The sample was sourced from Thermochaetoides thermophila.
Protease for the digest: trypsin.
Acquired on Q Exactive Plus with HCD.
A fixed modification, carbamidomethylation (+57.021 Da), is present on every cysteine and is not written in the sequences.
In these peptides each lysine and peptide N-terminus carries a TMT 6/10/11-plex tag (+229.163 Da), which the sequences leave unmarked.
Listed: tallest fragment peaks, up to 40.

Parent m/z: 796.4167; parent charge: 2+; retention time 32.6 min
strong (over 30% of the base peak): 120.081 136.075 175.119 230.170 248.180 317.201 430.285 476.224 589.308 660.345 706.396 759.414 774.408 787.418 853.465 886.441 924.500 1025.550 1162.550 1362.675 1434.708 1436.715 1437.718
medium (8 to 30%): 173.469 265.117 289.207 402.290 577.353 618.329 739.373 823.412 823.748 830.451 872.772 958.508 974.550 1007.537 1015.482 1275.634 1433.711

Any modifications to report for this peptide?
The answer is no.

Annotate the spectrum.
175.12 is y1; 739.37 is y7; 886.44 is y8; 1015.48 is y9; 1162.55 is y10; 1275.63 is y11; 317.20 is b1; 430.29 is b2; 577.35 is b3; 706.40 is b4; 853.47 is b5; 924.50 is b6; 1025.55 is b7; 1007.54 is b7-H2O; 289.21 is a1; 402.29 is a2; 787.42 is prec-H2O++; 265.12 is TY internal; 120.08 is F immonium; 136.08 is Y immonium; 230.17 is intact tag

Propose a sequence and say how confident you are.
SLFEFATYATGR
Confidence: 0.99